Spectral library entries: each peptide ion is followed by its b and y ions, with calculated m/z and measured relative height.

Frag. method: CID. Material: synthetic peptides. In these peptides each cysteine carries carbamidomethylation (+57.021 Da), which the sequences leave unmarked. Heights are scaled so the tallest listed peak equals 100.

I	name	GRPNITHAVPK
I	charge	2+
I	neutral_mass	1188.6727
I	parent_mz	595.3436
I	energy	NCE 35
#MZ, RA, label
976.557, 5, y9
946.522, 100, b9
847.453, 7, b8
776.416, 3, b7
639.357, 2, b6
538.310, 1, b5
522.291, 3, b10++
473.764, 23, b9++
425.226, 7, b4
424.230, 19, b8++
388.712, 5, b7++
343.234, 2, y3
244.166, 26, y2
$$$$

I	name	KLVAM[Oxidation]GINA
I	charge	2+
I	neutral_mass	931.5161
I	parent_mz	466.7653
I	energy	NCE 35
#MZ, RA, label
843.476, 10, b8
729.433, 100, b7
691.344, 7, y7
616.349, 6, b6
592.276, 35, y6
559.327, 33, b5
521.239, 15, y5
422.241, 78, b8++
412.292, 25, b4
374.203, 24, y4
365.220, 20, b7++
341.255, 40, b3
317.182, 1, y3
242.186, 6, b2
204.098, 40, y2
$$$$

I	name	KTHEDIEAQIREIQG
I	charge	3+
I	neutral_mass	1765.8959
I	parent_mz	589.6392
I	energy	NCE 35
#MZ, RA, label
924.442, 2, b8
853.405, 3, b7
846.439, 5, b14++
843.468, 3, y7
782.410, 100, b13++
725.868, 16, b12++
724.362, 2, b6
715.410, 6, y6
661.347, 6, b11++
602.326, 8, y5
583.296, 3, b10++
578.820, 6, y10++
526.754, 24, b9++
522.278, 13, y9++
496.251, 3, b4
462.725, 13, b8++
457.756, 2, y8++
427.206, 6, b7++
362.685, 2, b6++
204.098, 3, y2
$$$$

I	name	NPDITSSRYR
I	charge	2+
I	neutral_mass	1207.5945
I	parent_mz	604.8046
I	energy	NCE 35
#MZ, RA, label
1034.490, 4, b9
882.479, 2, y7
871.427, 3, b8
769.395, 8, y6
668.347, 3, y5
581.315, 3, y4
547.783, 17, y9++
541.262, 2, b5
517.749, 1, b9++
499.257, 44, y8++
494.283, 2, y3
441.743, 100, y7++
440.214, 3, b4
385.201, 3, y6++
338.182, 4, y2
327.130, 3, b3
212.103, 3, b2
175.119, 2, y1
$$$$

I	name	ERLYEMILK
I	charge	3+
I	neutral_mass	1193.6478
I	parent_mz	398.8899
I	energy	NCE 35
#MZ, RA, label
691.341, 6, b5
633.364, 25, y5
562.298, 6, b4
533.310, 12, y8++
524.778, 12, b8++
504.321, 100, y4
468.236, 12, b7++
411.694, 6, b6++
373.281, 81, y3
346.174, 19, b5++
317.186, 12, y5++
286.151, 44, b2
260.197, 38, y2
252.664, 50, y4++
187.144, 6, y3++
147.113, 31, y1
$$$$

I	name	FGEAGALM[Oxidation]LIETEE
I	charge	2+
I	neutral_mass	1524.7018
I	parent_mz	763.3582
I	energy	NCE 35
#MZ, RA, label
1378.641, 13, y13
1249.613, 13, b12
1192.577, 3, y11
1148.566, 42, b11
1121.539, 5, y10
1064.518, 3, y9
1019.523, 100, b10
993.481, 11, y8
906.439, 22, b9
880.397, 20, y7
793.355, 21, b8
733.361, 29, y6
646.320, 18, b7
620.277, 13, y5
533.235, 10, b6
507.193, 42, y4
462.198, 3, b5
405.177, 3, b4
378.151, 12, y3
334.140, 2, b3
277.103, 5, y2
$$$$

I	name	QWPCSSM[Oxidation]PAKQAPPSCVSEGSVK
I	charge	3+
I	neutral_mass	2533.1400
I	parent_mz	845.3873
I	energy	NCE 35
#MZ, RA, label
1388.609, 5, b12
1345.642, 2, y13
1217.583, 3, y12
1194.525, 1, b22++
1189.513, 2, b10
1146.546, 48, y11
1110.508, 100, y21++
1101.474, 3, b20++
1061.418, 4, b9
1049.493, 11, y10
981.967, 3, y19++
964.926, 2, b17++
938.451, 3, y18++
894.935, 3, y17++
893.328, 3, b7
865.408, 2, y8
835.377, 2, b15++
821.417, 15, y16++
791.861, 3, b14++
772.891, 4, y15++
746.293, 2, b6
743.334, 3, b13++
737.372, 5, y14++
705.378, 1, y7
694.808, 9, b12++
673.324, 4, y13++
659.261, 6, b5
609.295, 4, y12++
606.309, 2, y6
595.260, 1, b10++
573.777, 66, y11++
572.229, 1, b4
525.250, 2, y10++
390.235, 2, y4
315.145, 7, b2
$$$$

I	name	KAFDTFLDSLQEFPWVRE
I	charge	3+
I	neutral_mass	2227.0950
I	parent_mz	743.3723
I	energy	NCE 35
#MZ, RA, label
1542.747, 4, b13
1395.679, 4, b12
1266.636, 2, b11
1138.578, 8, b10
1090.532, 8, y8
1050.507, 1, y17++
1041.028, 19, b17++
1025.494, 6, b9
962.473, 56, y7
941.455, 2, y15++
938.462, 4, b8
913.443, 11, b15++
883.941, 1, y14++
833.430, 35, y6
823.435, 5, b7
820.404, 7, b14++
771.877, 60, b13++
710.351, 5, b6
703.341, 3, y11++
698.343, 53, b12++
686.362, 100, y5
645.828, 2, y10++
633.822, 16, b11++
602.311, 2, y9++
589.309, 10, y4
569.793, 3, b10++
563.282, 3, b5
545.769, 7, y8++
513.251, 2, b9++
481.740, 2, y7++
462.235, 2, b4
417.219, 11, y6++
403.230, 7, y3
343.685, 19, y5++
304.162, 30, y2
$$$$

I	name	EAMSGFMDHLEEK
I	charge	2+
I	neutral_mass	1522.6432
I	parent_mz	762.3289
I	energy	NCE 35
#MZ, RA, label
1377.545, 28, b12
1323.571, 15, y11
1248.502, 62, b11
1192.530, 87, y10
1119.460, 32, b10
1105.498, 93, y9
1048.477, 53, y8
1006.376, 19, b9
901.408, 100, y7
869.317, 11, b8
770.368, 51, y6
697.808, 40, y12++
689.276, 2, b12++
662.289, 96, y11++
655.341, 62, y5
624.755, 7, b11++
623.249, 11, b6
596.769, 74, y10++
560.234, 2, b10++
553.253, 19, y9++
524.742, 7, y8++
518.282, 28, y4
476.181, 4, b5
451.208, 3, y7++
419.159, 3, b4
405.198, 16, y3
332.127, 5, b3
276.155, 21, y2
$$$$

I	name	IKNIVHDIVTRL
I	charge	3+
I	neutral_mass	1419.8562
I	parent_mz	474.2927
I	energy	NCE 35
#MZ, RA, label
952.557, 5, y8
853.489, 9, y7
820.468, 2, b7
716.430, 21, y6
705.441, 1, b6
654.393, 59, y11++
645.388, 12, b11++
601.403, 15, y5
590.346, 100, y10++
568.382, 5, b5
533.324, 13, y9++
516.814, 4, b9++
488.319, 23, y4
476.782, 3, y8++
467.279, 5, b8++
427.248, 25, y7++
410.737, 23, b7++
389.251, 8, y3
356.229, 3, b3
353.224, 10, b6++
288.203, 1, y2
242.186, 7, b2
$$$$